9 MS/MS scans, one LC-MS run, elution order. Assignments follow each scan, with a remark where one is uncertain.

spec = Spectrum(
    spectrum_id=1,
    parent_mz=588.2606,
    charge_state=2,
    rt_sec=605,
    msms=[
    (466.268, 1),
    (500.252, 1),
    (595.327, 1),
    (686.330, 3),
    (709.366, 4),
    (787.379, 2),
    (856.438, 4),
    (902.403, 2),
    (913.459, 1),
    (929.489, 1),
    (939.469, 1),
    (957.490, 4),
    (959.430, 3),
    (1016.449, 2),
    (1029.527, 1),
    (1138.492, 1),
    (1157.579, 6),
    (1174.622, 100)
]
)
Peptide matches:
1. TGGGDTWNNPR with an M+1 precursor 90%
Modified residues: none | Elemental formula: C48H71N17O18 | Calculated monoisotopic mass: 1173.5163 Da | Bond coverage: 6 of 10 | Protein: Uncharacterized protein (PDIGIT_LOCUS9670, A0A9W4UK94) | Organism: Periconia digitata
Annotated peaks: y4 at 500.25, y5 at 686.33, y6 at 787.38, y7 at 902.40, y8 at 959.43, y9 at 1016.45

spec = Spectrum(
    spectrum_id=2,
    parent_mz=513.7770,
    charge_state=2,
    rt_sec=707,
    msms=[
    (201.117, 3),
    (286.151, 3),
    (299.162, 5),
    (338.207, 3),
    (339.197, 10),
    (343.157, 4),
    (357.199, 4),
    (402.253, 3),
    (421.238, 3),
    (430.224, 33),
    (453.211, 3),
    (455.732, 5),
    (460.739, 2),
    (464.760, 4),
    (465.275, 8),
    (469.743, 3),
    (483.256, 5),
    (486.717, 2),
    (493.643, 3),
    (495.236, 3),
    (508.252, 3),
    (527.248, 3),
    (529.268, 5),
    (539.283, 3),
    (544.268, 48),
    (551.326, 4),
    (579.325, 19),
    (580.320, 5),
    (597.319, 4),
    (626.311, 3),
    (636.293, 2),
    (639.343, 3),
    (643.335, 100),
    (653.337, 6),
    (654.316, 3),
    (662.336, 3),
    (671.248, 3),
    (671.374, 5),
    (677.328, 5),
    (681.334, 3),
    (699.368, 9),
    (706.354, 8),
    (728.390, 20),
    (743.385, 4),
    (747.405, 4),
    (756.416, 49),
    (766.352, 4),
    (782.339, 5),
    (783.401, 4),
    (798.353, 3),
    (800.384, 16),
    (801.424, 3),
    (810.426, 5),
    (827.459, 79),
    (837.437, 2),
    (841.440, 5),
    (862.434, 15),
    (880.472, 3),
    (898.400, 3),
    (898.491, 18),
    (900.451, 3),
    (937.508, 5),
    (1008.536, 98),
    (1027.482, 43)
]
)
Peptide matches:
1. QAAIVNPADK 99%
Modified residues: none | Elemental formula: C44H75N13O15 | Calculated monoisotopic mass: 1025.5506 Da | Mass error: -10.8 ppm | Bond coverage: 6 of 9 | Protein: NADH:ubiquinone oxidoreductase 30kDa subunit domain-containing protein (PDIGIT_LOCUS3406, A0A9W4XRR6) | Organism: Periconia digitata
Annotated peaks: y4 at 430.22, b5-H2O at 465.28, y5-NH3 at 527.25, y5 at 544.27, b6-H2O at 579.33, y6-NH3 at 626.31, y6 at 643.34, b8-H2O at 747.41, y7 at 756.42, y8-NH3 at 810.43, y8 at 827.46, b9-H2O at 862.43, y9-H2O at 880.47, y9 at 898.49

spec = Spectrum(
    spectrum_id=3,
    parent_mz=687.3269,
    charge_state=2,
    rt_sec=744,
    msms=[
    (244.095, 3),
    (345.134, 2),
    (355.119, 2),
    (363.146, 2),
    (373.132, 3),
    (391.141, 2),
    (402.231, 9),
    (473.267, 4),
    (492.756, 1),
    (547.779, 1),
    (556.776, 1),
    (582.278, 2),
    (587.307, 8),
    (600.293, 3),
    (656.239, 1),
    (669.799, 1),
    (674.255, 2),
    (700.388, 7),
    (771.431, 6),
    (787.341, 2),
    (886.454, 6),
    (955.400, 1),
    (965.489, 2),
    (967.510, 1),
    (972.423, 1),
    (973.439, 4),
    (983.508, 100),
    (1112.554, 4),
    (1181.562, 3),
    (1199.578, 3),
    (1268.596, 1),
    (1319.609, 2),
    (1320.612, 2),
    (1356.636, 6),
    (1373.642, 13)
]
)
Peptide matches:
1. SSSEPDALNAPASK 99%
Modified residues: none | Elemental formula: C56H92N16O24 | Calculated monoisotopic mass: 1372.6470 Da | Mass error: -5.7 ppm | Bond coverage: 9 of 13 | Protein: AMP-activated protein kinase glycogen-binding domain-containing protein (PDIGIT_LOCUS15635, A0A9W4USU9) | Organism: Periconia digitata
Annotated peaks: b3-H2O at 244.10, a4 at 363.15, b4-H2O at 373.13, b4 at 391.14, y4 at 402.23, y5 at 473.27, y11-H2O++ at 547.78, y11++ at 556.78, PDALNA internal at 582.28, y6 at 587.31, y12++ at 600.29, b7-H2O at 656.24, b7 at 674.26, y7 at 700.39, y8 at 771.43, b8 at 787.34, y9 at 886.45, b10-NH3 at 955.40, y10-H2O at 965.49, b10 at 972.42, y10 at 983.51, y11 at 1112.55, y12-H2O at 1181.56, y12 at 1199.58, y13-H2O at 1268.60, p at 1373.64

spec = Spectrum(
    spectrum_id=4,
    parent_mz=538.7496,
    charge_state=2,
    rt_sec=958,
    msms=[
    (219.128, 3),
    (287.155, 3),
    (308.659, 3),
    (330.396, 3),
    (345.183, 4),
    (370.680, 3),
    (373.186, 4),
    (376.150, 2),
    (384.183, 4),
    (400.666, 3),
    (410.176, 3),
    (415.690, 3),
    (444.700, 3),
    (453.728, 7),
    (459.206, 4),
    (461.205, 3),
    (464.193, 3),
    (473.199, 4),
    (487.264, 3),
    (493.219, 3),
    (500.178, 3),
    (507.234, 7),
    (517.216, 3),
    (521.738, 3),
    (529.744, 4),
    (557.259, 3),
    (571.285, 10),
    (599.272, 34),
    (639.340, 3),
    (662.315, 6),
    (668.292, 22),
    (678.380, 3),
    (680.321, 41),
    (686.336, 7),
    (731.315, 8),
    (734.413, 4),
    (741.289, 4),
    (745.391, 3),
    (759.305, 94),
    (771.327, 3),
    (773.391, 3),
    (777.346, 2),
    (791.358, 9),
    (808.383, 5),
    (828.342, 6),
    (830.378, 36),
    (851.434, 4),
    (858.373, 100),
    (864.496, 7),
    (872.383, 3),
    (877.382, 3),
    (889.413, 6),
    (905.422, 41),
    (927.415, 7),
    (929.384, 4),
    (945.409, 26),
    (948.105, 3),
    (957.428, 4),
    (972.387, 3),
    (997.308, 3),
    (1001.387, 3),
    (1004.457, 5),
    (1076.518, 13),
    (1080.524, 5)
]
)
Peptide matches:
1. SREPEC[Carbamidomethyl]VSL 90%
Modified residues: carbamidomethylation on C6 | Elemental formula: C43H73N13O17S | Calculated monoisotopic mass: 1075.4968 Da | Mass error: -11.3 ppm | Bond coverage: 5 of 8 | Protein: Guanine nucleotide-binding protein subunit beta-like protein (PDIGIT_LOCUS3301, A0A9W4U5K9) | Organism: Periconia digitata
Annotated peaks: a3 at 345.18, b3 at 373.19, b8-H2O++ at 464.19, b8++ at 473.20, p-H2O++ at 529.74, b5 at 599.27, a6 at 731.32, b6-H2O at 741.29, b6 at 759.31, a7 at 830.38, b7 at 858.37, b8-H2O at 927.42, b8 at 945.41

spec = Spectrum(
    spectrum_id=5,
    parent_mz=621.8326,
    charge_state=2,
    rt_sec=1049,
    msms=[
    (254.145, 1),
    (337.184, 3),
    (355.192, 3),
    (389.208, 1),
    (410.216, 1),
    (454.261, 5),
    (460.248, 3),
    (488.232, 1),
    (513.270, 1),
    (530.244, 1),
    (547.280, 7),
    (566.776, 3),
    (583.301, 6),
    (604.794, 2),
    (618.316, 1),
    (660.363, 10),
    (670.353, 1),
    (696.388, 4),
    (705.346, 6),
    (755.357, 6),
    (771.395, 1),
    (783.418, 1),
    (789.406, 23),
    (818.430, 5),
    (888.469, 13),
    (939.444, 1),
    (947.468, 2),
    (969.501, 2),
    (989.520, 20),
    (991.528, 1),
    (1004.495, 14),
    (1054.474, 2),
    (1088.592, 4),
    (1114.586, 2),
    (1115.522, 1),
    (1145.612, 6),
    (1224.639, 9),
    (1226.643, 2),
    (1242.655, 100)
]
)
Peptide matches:
1. PGVTVEISANQK 99%
Modified residues: none | Elemental formula: C53H91N15O19 | Calculated monoisotopic mass: 1241.6616 Da | Mass error: -8.8 ppm | Bond coverage: 9 of 11 | Protein: Large ribosomal subunit protein uL6 alpha-beta domain-containing protein (PDIGIT_LOCUS110, A0A9W4XJ65) | Organism: Periconia digitata
Annotated peaks: b3 at 254.15, b4-H2O at 337.18, b4 at 355.19, y3 at 389.21, b5 at 454.26, y4 at 460.25, y5-NH3 at 530.24, y5 at 547.28, b6 at 583.30, y6 at 660.36, b7 at 696.39, y7-H2O at 771.40, b8 at 783.42, y7 at 789.41, y8 at 888.47, y9 at 989.52, y10 at 1088.59, y11 at 1145.61, p at 1242.66

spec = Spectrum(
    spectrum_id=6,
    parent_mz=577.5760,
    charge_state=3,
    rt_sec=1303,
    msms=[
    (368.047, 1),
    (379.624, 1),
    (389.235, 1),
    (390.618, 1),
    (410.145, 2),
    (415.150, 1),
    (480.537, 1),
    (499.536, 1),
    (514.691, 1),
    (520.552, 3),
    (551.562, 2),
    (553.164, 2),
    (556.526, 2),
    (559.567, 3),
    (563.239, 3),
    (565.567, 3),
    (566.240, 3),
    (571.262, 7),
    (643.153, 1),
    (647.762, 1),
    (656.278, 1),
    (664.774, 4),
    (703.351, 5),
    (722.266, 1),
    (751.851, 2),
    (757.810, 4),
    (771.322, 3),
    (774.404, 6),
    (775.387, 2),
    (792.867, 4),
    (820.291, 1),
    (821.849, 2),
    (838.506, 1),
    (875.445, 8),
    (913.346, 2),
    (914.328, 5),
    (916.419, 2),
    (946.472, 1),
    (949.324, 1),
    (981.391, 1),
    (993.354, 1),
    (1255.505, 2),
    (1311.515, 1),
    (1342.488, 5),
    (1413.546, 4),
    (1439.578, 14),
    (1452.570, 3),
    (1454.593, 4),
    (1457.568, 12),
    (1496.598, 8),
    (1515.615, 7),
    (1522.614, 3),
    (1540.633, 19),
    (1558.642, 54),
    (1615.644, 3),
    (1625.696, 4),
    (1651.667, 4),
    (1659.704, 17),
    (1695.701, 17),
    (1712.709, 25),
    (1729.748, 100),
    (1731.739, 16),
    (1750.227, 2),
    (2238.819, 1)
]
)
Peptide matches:
1. ATTEESLATANAELEK and an iron(III) ion in place of three protons (+52.911 Da), position not fixed by the fragments 90%
Protein: Uncharacterized protein (PDIGIT_LOCUS7175, A0A9W4UFV2) | Organism: Periconia digitata
Annotated peaks: y3 at 389.24, y12-NH3++ at 656.28, y12++ at 664.77, y6 at 703.35, y14-NH3++ at 771.32, y7 at 774.40, y15-NH3++ at 821.85, y8 at 875.45, y9 at 946.47, y12-NH3 at 1311.52, b13 at 1342.49, y13-H2O at 1439.58, y13 at 1457.57, y14-H2O at 1540.63, y14 at 1558.64, y15 at 1659.70

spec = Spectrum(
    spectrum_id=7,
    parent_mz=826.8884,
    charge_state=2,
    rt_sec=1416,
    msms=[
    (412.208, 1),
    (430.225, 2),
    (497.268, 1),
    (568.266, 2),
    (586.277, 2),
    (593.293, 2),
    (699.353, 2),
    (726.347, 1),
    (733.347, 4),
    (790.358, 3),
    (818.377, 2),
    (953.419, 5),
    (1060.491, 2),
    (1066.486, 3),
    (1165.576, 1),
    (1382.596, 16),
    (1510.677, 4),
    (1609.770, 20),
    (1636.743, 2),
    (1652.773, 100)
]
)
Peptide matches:
1. [Carbamyl]-VKPEFASEEYPEGK 40%
Annotated peaks: y4-H2O at 412.21, y4 at 430.23, b4 at 497.27, y5 at 593.29, p-NH3++ at 818.38, b9 at 1060.49, y12 at 1382.60, y13 at 1510.68, p at 1652.77

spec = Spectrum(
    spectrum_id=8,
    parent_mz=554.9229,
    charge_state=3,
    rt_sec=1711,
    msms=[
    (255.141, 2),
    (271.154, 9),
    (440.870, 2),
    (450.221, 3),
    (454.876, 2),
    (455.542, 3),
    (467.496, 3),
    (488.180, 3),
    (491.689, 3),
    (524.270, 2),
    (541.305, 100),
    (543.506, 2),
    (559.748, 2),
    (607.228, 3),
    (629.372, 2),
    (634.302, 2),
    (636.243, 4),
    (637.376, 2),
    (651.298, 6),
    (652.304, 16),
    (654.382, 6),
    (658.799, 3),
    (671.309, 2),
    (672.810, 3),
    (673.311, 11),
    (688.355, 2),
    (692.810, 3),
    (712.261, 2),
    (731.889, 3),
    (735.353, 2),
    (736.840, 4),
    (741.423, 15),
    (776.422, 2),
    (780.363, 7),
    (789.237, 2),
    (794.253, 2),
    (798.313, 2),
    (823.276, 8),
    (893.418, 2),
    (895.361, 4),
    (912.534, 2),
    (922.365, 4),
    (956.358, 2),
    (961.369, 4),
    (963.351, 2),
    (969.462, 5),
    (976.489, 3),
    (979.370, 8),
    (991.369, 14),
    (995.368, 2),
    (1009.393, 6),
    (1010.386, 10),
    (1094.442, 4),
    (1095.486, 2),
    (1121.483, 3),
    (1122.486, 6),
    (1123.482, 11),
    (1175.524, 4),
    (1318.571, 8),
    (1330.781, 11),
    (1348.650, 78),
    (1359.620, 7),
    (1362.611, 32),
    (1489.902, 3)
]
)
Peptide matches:
1. GGSVPVSDAVSLPTAPR and an iron(III) ion in place of three protons (+52.911 Da), position not fixed by the fragments 40%
Annotated peaks: y2-NH3 at 255.14, y5++ at 271.15, y5 at 541.31, y6-NH3 at 637.38, y6 at 654.38, y13-H2O++ at 672.81, y13-NH3++ at 673.31, y7 at 741.42, b9 at 823.28, b10 at 922.37, b11-H2O at 991.37, b11 at 1009.39, b12 at 1122.49, y13 at 1362.61

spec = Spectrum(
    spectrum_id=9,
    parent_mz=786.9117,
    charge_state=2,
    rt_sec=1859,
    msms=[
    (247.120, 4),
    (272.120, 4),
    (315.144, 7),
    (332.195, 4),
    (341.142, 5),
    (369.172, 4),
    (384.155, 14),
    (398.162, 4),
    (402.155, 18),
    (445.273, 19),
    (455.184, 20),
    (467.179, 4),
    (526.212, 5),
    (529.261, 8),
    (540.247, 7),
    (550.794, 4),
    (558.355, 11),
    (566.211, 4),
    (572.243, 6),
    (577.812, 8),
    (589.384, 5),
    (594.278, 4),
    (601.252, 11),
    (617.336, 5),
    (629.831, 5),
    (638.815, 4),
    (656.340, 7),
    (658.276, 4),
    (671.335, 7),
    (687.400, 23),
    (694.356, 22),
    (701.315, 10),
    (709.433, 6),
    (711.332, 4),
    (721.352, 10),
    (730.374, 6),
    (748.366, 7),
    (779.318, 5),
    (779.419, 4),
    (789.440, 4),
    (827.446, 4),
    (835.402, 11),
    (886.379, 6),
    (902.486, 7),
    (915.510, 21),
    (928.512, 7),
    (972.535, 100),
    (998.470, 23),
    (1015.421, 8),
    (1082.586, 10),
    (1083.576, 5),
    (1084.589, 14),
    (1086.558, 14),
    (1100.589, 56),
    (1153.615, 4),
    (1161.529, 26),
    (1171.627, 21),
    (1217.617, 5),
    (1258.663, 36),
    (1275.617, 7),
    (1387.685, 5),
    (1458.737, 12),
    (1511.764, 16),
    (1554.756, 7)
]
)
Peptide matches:
1. IAIIYYSMYGHIK with an M+1 precursor 99%
Modified residues: none | Elemental formula: C76H114N16O18S | Calculated monoisotopic mass: 1570.8218 Da | Bond coverage: 7 of 12 | Protein: Flavodoxin-like domain-containing protein (PDIGIT_LOCUS4620, A0A9W4U8N4) | Organism: Periconia digitata
Annotated peaks: y5 at 617.34, y11++ at 694.36, y12-NH3++ at 721.35, y6 at 748.37, y7 at 835.40, y8 at 998.47, y9 at 1161.53, y11 at 1387.69, y12 at 1458.74

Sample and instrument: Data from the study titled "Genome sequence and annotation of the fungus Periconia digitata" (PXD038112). organism=Periconia digitata. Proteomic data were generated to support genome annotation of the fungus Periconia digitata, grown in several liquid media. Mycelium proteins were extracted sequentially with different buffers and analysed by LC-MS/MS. Conditions of this sample: strain: Y3 (CNCM I-4278); material: mycelium. Cleavage enzyme: trypsin. Instrument = timsTOF Pro.